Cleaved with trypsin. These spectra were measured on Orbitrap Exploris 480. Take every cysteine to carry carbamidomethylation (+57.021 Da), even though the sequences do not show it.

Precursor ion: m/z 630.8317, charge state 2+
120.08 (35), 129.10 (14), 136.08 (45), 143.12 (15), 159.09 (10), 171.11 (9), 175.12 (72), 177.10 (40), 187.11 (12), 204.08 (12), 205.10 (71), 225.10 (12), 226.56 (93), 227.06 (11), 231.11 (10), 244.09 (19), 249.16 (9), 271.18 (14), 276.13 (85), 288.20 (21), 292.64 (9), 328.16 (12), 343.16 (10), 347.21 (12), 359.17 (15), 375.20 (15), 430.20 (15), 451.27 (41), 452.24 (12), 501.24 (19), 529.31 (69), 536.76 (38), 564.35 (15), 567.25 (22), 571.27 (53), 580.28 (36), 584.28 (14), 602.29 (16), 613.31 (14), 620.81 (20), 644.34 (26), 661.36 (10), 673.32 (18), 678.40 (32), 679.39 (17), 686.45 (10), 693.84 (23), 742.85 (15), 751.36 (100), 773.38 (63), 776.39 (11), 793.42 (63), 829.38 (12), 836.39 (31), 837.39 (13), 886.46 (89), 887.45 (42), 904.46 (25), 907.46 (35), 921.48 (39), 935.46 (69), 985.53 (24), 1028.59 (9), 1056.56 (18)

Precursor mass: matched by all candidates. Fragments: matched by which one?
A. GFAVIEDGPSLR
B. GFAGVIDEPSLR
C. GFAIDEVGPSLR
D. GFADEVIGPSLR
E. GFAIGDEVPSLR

(A)
b and y ions matched in the spectrum: 11 for A, 6 for B, 7 for C, 7 for D and 6 for E.

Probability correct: 0.99
Fragment matches: 120.08: imm. F | 175.12: y1 | 177.10: a2 | 205.10: b2 | 271.18: y2-NH3 | 276.13: b3 | 288.20: y2 | 347.21: a4 | 375.20: b4 | 529.31: y5 | 644.34: y6 | 773.38: y7 | 886.46: y8 | 985.53: y9 | 1056.56: y10